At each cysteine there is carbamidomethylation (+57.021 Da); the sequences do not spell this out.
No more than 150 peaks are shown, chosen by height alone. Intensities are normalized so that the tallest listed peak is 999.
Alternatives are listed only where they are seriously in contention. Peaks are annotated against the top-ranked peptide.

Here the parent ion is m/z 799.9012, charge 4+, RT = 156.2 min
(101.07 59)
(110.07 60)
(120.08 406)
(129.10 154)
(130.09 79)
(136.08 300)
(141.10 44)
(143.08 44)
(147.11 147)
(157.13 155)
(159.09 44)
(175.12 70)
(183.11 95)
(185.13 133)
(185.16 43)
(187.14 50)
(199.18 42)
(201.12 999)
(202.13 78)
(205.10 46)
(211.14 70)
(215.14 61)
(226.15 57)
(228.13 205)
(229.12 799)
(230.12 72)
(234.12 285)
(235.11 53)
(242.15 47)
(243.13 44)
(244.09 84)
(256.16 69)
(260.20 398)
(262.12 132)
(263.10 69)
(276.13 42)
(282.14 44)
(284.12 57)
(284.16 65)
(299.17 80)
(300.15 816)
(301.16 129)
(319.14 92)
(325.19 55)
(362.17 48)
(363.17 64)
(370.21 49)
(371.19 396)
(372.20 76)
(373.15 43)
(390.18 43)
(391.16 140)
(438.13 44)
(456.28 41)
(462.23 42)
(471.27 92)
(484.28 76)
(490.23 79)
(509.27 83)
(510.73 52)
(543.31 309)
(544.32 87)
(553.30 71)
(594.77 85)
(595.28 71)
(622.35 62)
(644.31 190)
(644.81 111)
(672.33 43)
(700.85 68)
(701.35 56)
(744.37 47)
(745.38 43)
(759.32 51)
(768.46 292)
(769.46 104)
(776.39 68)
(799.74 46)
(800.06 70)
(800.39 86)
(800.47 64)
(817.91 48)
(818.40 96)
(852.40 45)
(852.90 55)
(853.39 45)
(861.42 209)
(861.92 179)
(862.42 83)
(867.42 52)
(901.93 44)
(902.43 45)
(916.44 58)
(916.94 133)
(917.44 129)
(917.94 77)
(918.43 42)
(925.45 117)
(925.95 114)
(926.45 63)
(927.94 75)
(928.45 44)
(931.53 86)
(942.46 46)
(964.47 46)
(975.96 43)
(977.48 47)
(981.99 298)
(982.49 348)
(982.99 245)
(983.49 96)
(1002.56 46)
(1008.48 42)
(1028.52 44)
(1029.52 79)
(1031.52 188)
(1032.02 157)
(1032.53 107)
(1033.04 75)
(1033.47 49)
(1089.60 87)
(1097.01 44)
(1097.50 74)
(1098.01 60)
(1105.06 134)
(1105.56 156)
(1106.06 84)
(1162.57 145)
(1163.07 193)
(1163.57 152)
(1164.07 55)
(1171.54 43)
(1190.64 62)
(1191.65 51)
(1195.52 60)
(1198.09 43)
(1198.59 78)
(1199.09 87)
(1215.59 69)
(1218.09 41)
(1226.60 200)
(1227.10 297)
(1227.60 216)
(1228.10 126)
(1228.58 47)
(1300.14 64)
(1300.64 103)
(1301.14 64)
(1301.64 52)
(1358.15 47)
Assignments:
| m/z | ion |
|---|---|
| 101.07 | immonium Q |
| 110.07 | immonium H |
| 120.08 | immonium F |
| 129.10 | y1-H2O |
| 130.09 | y1-NH3 |
| 136.08 | immonium Y |
| 143.08 | internal AA |
| 147.11 | y1 |
| 157.13 | internal LA-CO |
| 185.13 | internal LA |
| 201.12 | a2 |
| 202.13 | a2 13C |
| 205.10 | internal FG |
| 226.15 | internal PK |
| 228.13 | internal LN |
| 229.12 | b2 |
| 230.12 | b2 13C |
| 234.12 | internal NF-CO |
| 235.11 | internal SF |
| 242.15 | internal LQ |
| 244.09 | internal GAD |
| 256.16 | internal LAA |
| 260.20 | y2 |
| 262.12 | internal NF |
| 263.10 | internal DF |
| 276.13 | internal FGA |
| 282.14 | b3-H2O |
| 284.12 | internal PAD |
| 299.17 | internal ALN |
| 300.15 | b3 |
| 301.16 | b3 13C |
| 319.14 | internal NFG |
| 362.17 | internal DFV |
| 363.17 | internal QSF |
| 370.21 | internal AALN |
| 371.19 | b4 |
| 372.20 | b4 13C |
| 390.18 | internal NFGA |
| 391.16 | internal FGAD |
| 456.28 | a5 |
| 484.28 | b5 |
| 509.27 | internal PKPAD |
| 543.31 | y5 |
| 544.32 | y5 13C |
| 622.35 | internal PKPADI |
| 744.37 | y13 2+ |
| 745.38 | b7 |
| 768.46 | y7 |
| 769.46 | y7 13C |
| 817.91 | y14 2+ |
| 861.42 | y15 2+ |
| 861.92 | y15 2+ 13C |
| 862.42 | y15 2+ 13C2 |
| 916.44 | y16-H2O 2+ |
| 916.94 | y16-NH3 2+ |
| 917.44 | y16-NH3 2+ 13C |
| 917.94 | y16-NH3 2+ 13C2 |
| 918.43 | y16-NH3 2+ 13C3 |
| 925.45 | y16 2+ |
| 925.95 | y16 2+ 13C |
| 926.45 | y16 2+ 13C2 |
| 931.53 | y8 |
| 981.99 | y17 2+ |
| 982.49 | y17 2+ 13C |
| 982.99 | y17 2+ 13C2 |
| 983.49 | y17 2+ 13C3 |
| 1002.56 | y9 |
| 1031.52 | y18 2+ |
| 1032.02 | y18 2+ 13C |
| 1032.53 | y18 2+ 13C2 |
| 1033.04 | y18 2+ 13C3 |
| 1089.60 | y10 |
| 1105.06 | y19 2+ |
| 1105.56 | y19 2+ 13C |
| 1106.06 | y19 2+ 13C2 |
| 1162.57 | y20 2+ |
| 1163.07 | y20 2+ 13C |
| 1163.57 | y20 2+ 13C2 |
| 1164.07 | y20 2+ 13C3 |
| 1190.64 | y11 |
| 1191.65 | y11 13C |
| 1198.09 | y21 2+ |
| 1198.59 | y21 2+ 13C |
| 1199.09 | y21 2+ 13C2 |
| 1226.60 | y22 2+ |
| 1227.10 | y22 2+ 13C |
| 1227.60 | y22 2+ 13C2 |
| 1228.10 | y22 2+ 13C3 |
| 1300.14 | y23 2+ |
| 1300.64 | y23 2+ 13C |
| 1301.14 | y23 2+ 13C2 |
| 1301.64 | y23 2+ 13C3 |
Likeliest peptide: DLAALNFGADFVLQSFCHTSAYPKPADIK, firm
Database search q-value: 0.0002
Order not fixed by the main ion series: D1-L2, C17-H18, P23-K24, P25-D27

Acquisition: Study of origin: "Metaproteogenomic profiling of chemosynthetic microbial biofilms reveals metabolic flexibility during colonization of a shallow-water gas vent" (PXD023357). Experimental condition: organism: microbial mat metagenome (Epsilon- and Gammaproteobacteria); material: filamentous microbial biofilm; setting: shallow-water marine gas vent, about 3 m depth; extract: total protein, Laemmli buffer and urea, in-gel trypsin digest; method: label-free nanoLC-MS/MS, C18, Q Exactive HF, data-dependent acquisition. The enzyme used for digestion was trypsin.